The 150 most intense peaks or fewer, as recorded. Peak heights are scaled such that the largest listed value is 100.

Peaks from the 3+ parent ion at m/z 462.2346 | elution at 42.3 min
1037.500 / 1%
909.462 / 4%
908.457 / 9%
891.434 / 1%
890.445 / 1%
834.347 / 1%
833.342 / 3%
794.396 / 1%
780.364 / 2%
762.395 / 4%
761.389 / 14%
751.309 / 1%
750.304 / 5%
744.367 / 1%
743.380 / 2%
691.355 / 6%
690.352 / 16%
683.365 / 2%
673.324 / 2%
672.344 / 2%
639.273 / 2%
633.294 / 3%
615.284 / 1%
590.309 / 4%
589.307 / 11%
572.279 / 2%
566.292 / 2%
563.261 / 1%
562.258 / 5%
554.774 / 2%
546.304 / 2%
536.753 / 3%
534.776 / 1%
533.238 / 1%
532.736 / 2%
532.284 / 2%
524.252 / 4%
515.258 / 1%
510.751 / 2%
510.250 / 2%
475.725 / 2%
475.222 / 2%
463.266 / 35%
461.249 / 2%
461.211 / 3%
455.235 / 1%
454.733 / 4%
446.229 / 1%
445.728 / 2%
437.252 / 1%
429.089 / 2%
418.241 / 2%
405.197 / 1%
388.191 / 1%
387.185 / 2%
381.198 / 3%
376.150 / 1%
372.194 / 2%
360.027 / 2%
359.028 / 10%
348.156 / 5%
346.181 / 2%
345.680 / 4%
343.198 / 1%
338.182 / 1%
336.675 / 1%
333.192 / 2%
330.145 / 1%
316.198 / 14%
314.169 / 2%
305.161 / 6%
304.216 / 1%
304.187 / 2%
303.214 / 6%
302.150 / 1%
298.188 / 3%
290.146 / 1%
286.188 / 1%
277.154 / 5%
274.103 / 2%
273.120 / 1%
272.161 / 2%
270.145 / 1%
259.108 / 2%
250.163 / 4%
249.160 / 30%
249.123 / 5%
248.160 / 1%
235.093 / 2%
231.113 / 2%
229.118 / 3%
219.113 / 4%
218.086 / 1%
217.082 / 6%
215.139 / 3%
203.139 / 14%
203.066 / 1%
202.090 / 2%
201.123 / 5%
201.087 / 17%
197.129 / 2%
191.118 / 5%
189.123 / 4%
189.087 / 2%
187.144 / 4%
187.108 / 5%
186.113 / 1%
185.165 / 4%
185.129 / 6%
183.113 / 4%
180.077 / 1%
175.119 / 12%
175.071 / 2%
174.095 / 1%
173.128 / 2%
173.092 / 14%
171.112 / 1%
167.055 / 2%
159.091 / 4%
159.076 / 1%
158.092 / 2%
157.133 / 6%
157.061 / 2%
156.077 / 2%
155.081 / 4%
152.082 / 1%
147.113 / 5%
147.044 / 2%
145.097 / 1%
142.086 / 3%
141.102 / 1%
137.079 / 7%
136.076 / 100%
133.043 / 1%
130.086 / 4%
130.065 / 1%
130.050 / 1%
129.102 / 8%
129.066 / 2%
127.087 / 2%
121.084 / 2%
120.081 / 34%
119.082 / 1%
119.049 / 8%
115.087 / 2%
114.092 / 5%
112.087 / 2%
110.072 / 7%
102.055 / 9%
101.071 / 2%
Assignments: immonium E 102.055; immonium R-17 112.087; immonium F 120.081; immonium F isotope 121.084; y1-18 129.102; y1-17 130.086; immonium Y 136.076; immonium Y isotope 137.079; AT-28 internal 145.097; y1 147.113; AT-18 internal 155.081; LA-28 internal 157.133; TG internal 159.076; AT internal 173.092; AT internal isotope 174.095; LA internal 185.129; FA-28 internal 191.118; AE internal 201.087; AE internal isotope 202.090; FA internal 219.113; a2 249.160; a2 isotope 250.163; TGN internal 273.120; b2 277.154; y2-17 286.188; y2 303.214; y2 isotope 304.216; LAE internal 314.169; AEF-18 internal 330.145; y6-18^2+ 336.675; y6^2+ 345.680; y6^2+ isotope 346.181; AEF internal 348.156; y7-18^2+ 372.194; y7^2+ 381.198; y3 418.241; y8-18^2+ 445.728; y8-18^2+ isotope 446.229; y8^2+ 454.733; y8^2+ isotope 455.235; y9-18^2+ 510.250; y9-18^2+ isotope 510.751; y4-17 515.258; y4 532.284; y10^2+ 554.774; y5-17 572.279; y5 589.307; y5 isotope 590.309; y6-18 672.344; y6-17 673.324; y6 690.352; y6 isotope 691.355; y7-18 743.380; y7-17 744.367; y7 761.389; y7 isotope 762.395; y8-18 890.445; y8-17 891.434; y8 908.457; y8 isotope 909.462; y9 1037.500
Ranked matches:
1. YLAEFATGNDRK 0.99
Elemental formula: C61H93N17O20
Intensity explained: 58%
Backbone bonds with an ion: 10 of 11
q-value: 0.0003
Precursor neutral mass: 1383.682 Da
Stretches of unproven order: Y1-L2

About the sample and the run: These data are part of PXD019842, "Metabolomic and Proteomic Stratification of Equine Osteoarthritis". The sample analysed here came from Equus caballus. Experimental condition: material: synovial fluid; extract: ProteoMiner depleted. The proteins underwent trypsin digestion. Instrument of acquisition: Q Exactive.